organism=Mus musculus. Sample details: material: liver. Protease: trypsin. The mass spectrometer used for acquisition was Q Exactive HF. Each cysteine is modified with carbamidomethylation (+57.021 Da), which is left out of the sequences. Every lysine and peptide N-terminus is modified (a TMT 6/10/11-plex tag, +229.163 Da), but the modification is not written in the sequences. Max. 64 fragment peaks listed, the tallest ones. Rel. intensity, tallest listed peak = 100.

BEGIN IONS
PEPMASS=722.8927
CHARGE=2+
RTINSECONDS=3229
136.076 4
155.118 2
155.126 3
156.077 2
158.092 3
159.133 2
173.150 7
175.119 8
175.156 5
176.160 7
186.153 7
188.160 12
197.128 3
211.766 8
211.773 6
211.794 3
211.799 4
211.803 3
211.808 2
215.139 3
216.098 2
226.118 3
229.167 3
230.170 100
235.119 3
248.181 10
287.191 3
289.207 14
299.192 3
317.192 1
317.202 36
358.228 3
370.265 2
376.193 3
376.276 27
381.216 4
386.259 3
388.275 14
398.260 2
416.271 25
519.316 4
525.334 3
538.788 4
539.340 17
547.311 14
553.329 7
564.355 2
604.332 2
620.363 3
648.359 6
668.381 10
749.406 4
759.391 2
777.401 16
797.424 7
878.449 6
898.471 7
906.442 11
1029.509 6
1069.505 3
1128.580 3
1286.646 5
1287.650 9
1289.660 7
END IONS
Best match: SVMTEEYK
Posterior probability: 99%
Modifications: only the fixed ones
Formula: C58[13C]8H107N11[15N]2O20S
Precursor error: +1.6 ppm
Share of listed intensity explained: 67%
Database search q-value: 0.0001
Organism: Mus musculus
Precursor neutral mass: 1443.771 Da
Marked peaks:
230.170 → tag ion
317.202 → b1
376.276 → y1
416.271 → b2
539.340 → y2
777.401 → b5
388.275 → a2
547.311 → b3
289.207 → a1
906.442 → b6
668.381 → y3
797.424 → y4
898.471 → y5
648.359 → b4
1029.509 → y6
878.449 → a6
136.076 → immonium Y
519.316 → a3
749.406 → a5
1069.505 → b7
620.363 → a4
1128.580 → y7
759.391 → b5-H2O
398.260 → b2-H2O